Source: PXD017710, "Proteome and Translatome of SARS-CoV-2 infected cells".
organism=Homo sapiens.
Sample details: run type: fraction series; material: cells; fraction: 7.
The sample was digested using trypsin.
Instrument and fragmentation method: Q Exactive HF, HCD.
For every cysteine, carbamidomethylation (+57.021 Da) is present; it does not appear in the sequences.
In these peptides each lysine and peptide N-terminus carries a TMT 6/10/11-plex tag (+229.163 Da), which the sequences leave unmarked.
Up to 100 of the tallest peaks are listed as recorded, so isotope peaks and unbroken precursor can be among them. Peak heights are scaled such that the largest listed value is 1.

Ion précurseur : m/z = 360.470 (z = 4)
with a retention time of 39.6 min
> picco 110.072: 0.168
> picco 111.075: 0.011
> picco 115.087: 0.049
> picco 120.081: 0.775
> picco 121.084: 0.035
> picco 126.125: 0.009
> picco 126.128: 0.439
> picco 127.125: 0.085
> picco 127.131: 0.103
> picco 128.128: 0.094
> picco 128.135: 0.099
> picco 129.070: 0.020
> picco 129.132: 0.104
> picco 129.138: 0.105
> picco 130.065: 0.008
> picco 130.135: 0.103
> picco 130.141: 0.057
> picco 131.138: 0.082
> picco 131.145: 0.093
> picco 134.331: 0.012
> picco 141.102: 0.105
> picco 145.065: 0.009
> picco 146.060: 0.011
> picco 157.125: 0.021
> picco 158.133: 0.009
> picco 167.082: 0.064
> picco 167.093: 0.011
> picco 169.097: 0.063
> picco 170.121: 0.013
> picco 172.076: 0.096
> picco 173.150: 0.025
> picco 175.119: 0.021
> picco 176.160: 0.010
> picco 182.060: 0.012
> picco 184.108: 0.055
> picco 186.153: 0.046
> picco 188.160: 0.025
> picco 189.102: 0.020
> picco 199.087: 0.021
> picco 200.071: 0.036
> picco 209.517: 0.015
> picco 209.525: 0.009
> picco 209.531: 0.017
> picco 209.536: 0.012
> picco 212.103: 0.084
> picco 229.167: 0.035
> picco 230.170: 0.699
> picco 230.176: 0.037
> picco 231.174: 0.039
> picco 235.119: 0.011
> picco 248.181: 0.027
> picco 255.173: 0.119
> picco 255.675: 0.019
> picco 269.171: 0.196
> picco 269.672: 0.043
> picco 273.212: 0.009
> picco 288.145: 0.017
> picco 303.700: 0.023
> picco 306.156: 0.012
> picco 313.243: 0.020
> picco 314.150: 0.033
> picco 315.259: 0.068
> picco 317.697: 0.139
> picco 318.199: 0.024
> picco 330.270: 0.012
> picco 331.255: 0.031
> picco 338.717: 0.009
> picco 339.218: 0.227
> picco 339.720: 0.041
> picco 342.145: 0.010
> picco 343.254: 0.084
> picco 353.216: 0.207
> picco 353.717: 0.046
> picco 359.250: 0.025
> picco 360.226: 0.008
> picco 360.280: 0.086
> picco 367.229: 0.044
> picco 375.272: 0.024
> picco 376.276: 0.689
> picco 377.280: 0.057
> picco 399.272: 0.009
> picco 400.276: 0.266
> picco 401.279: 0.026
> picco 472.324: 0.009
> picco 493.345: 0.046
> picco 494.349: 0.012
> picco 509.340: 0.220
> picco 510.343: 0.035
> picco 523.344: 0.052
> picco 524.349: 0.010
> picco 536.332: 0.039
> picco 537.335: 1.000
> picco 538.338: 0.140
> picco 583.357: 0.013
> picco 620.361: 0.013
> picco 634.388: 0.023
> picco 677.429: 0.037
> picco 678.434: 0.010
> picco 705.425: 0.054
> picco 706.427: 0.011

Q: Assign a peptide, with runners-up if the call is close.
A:
1. IGHPAPNFK [confident, 99%]

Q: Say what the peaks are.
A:
110.072  H immonium
111.075  H immonium 13C
120.081  F immonium
121.084  F immonium 13C
126.125  reporter
126.128  reporter
127.125  reporter
127.131  reporter
128.128  reporter
128.135  reporter
129.132  reporter
129.138  reporter
130.135  reporter
130.141  reporter
131.138  reporter
131.145  reporter
141.102  internal PA-CO
169.097  internal PA
184.108  internal PN-CO
212.103  internal PN
230.170  whole tag
231.174  whole tag 13C
235.119  internal HP
269.171  b(3)²⁺
269.672  b(3)²⁺ 13C
306.156  internal HPA
315.259  a(1)
317.697  b(4)²⁺
318.199  b(4)²⁺ 13C
343.254  b(1)
353.216  b(5)²⁺
353.717  b(5)²⁺ 13C
376.276  y(1)
377.280  y(1) 13C
400.276  b(2)
401.279  b(2) 13C
509.340  a(3)
510.343  a(3) 13C
523.344  y(2)
524.349  y(2) 13C
537.335  b(3)
538.338  b(3) 13C
620.361  y(3)-NH3
634.388  b(4)
677.429  a(5)
678.434  a(5) 13C
705.425  b(5)
706.427  b(5) 13C

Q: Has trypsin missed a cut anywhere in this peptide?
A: Zero.